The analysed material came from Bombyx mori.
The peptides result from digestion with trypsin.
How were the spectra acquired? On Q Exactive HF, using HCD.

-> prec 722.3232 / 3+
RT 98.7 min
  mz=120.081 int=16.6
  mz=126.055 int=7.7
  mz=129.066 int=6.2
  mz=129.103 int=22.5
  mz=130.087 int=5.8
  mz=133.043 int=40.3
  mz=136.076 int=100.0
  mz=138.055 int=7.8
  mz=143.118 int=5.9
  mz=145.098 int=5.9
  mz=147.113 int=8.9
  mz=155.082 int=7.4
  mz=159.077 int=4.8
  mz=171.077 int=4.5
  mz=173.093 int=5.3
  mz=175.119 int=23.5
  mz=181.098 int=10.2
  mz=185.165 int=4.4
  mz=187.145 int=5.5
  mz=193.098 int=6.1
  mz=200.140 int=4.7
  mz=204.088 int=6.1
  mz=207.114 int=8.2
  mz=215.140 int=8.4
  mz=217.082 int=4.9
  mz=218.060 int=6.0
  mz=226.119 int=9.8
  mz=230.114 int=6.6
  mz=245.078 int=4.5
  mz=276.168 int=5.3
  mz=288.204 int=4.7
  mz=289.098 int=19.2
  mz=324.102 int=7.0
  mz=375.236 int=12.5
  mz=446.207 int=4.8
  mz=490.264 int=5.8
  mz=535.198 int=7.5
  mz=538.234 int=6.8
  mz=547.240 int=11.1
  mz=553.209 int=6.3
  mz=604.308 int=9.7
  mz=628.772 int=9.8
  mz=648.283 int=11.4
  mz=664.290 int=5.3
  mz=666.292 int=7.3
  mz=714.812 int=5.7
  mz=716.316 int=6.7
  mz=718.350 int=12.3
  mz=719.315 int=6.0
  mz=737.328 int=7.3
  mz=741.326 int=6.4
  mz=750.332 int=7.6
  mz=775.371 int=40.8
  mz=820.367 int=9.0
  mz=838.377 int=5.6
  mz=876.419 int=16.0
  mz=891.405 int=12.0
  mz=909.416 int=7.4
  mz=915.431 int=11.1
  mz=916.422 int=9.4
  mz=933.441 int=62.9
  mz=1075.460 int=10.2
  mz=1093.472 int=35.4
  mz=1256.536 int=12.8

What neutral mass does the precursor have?
Result 2163.948 Da; calc: (m/z − 1.00728) × 3.

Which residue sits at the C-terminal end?
Arginine, written R.

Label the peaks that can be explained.
175.119 y1, 288.204 y2, 375.236 y3, 490.264 y4, 604.308 y5, 718.350 y6, 775.371 y7, 876.419 y8, 933.441 y9, 1093.472 y10, 547.240 y10 2+, 1256.536 y11, 628.772 y11 2+, 664.290 y12 2+, 714.812 y13 2+, 750.332 y14 2+, 129.066 b2, 289.098 b3, 553.209 b5, 666.292 b6, 737.328 b7, 838.377 b8, 909.416 b9, 915.431 y9-H2O, 916.422 y9-NH3, 1075.460 y10-H2O, 538.234 y10-H2O 2+, 741.326 y14-H2O 2+, 535.198 b5-H2O, 648.283 b6-H2O, 719.315 b7-H2O, 820.367 b8-H2O, 891.405 b9-H2O, 716.316 prec-H2O 3+, 145.098 AT-CO internal, 155.082 AT-H2O internal, 159.077 GT internal, 173.093 AT internal, 187.145 TI-CO internal, 215.140 TI internal, 218.060 GC[+57.0215] internal, 324.102 C[+57.0215]Y internal, 133.043 imm(C(cam)), 136.076 imm(Y)

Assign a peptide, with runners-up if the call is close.
AGC[+57.0215]YTIATAYC[+57.0215]GTGNNDSIR - 0.99